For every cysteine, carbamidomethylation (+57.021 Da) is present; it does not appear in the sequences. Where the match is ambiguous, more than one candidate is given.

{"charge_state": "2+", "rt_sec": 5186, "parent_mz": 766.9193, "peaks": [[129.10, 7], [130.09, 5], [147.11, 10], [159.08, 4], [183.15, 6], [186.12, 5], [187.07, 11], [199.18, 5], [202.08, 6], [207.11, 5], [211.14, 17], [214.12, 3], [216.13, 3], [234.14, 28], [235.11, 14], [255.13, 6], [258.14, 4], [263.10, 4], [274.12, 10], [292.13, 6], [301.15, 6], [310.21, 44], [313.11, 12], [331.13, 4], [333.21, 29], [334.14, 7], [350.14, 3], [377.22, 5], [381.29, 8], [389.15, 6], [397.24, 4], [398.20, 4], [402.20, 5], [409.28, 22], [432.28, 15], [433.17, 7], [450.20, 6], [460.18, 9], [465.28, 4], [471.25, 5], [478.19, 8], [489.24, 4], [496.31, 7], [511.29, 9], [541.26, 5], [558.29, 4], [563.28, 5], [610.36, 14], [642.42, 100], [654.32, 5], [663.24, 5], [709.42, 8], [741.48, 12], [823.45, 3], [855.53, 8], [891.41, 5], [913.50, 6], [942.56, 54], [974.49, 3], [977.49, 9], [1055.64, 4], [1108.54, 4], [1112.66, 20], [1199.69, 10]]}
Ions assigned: 147.11 [y1], 234.14 [y2], 333.21 [y3], 432.28 [y4], 642.42 [y6], 741.48 [y7], 855.53 [y8], 942.56 [y9], 1055.64 [y10], 1112.66 [y11], 1199.69 [y12], 187.07 [b2], 334.14 [b3], 478.19 [b5], 891.41 [b9], 129.10 [y1-H2O], 130.09 [y1-NH3], 216.13 [y2-H2O], 460.18 [b5-H2O], 159.08 [a2], 450.20 [a5], 183.15 [internal PL-CO], 186.12 [internal NV-CO], 202.08 [internal SN], 207.11 [internal FS-CO], 211.14 [internal PL], 214.12 [internal NV], 235.11 [internal FS], 258.14 [internal SGI], 263.10 [internal DF], 274.12 [internal FSG-H2O], 292.13 [internal FSG], 301.15 [internal SNV], 310.21 [internal VPL], 350.14 [internal DFS], 398.20 [internal SNVP], 409.28 [internal VPLV], 496.31 [internal PLVVS]
Proposed sequence: ADFSGISNVPLVVSK
Match confidence: confident
Modifications: none
Precursor error: -0.4 ppm
Bonds covered: 12 of 14
Measured neutral mass: 1531.824 Da
Order taken from the database: A1-D2, P10-L11
Further peaks fit a co-eluting peptide: IITHPNFNGNTLDNDIM[Oxidation]LIK/3 at m/z 767.06, with 465.28 [b4], 823.45 [b7], 977.49 [y8], 1108.54 [b10]

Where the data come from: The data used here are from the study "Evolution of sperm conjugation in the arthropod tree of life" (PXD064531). Sample conditions: organism: Cuerna striata; material: spermatostyles (pooled from several males); extract: SDS-PAGE gel slice, in-gel tryptic digest; fraction: gel slice 4. The digestion used trypsin. Instrument | Orbitrap Fusion Lumos.